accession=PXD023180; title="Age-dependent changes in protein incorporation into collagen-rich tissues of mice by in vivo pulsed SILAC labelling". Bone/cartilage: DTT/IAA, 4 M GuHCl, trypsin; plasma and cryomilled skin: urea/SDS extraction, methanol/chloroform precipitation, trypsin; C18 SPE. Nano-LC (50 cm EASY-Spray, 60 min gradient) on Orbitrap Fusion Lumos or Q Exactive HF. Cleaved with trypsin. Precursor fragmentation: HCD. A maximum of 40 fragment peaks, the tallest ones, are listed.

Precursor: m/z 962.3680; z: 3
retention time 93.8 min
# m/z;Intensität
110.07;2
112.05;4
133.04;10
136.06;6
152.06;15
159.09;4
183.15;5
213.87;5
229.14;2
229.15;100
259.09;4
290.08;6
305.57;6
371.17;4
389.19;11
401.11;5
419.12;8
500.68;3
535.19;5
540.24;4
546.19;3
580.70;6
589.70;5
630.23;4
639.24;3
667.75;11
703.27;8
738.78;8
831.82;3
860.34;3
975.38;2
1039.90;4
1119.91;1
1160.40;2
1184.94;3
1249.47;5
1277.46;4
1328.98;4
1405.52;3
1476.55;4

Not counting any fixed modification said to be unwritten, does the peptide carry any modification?
Yes, carbamidomethylation on C6, carbamidomethylation on C7, carbamidomethylation on C8, carbamidomethylation on C19 and carbamidomethylation on C22.

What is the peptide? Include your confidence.
HRMDAC(+57.02)C(+57.02)C(+57.02)SVGAAWGTEEC(+57.02)EEC(+57.02)PL, confident, 99%

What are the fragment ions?
ion	m/z
imm(H)	110.07
imm(C(cam))	133.04
imm(W)	159.09
y2	229.15
internal EE	259.09
internal EC(+57.02)	290.08
y3-H2O	371.17
y3	389.19
internal EEC(+57.02)-H2O	401.11
internal EEC(+57.02)	419.12
b4	540.24
b8++	546.19
b9-H2O++	580.70
b9++	589.70
b10-H2O++	630.23
b10++	639.24
b11++	667.75
b12++	703.27
b13++	738.78
b14++	831.82
b15++	860.34
b17++	975.38
b18++	1039.90
b19++	1119.91
a10	1249.47
b10	1277.46
b22++	1328.98
b12	1405.52
b13	1476.55

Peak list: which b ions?
b4, b8, b9, b10, b11, b12, b13, b14, b15, b17, b18, b19 and b22.

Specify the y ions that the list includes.
y2 and y3.

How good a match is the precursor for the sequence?
We calculate m/z 962.3673, so the error is +0.7 ppm.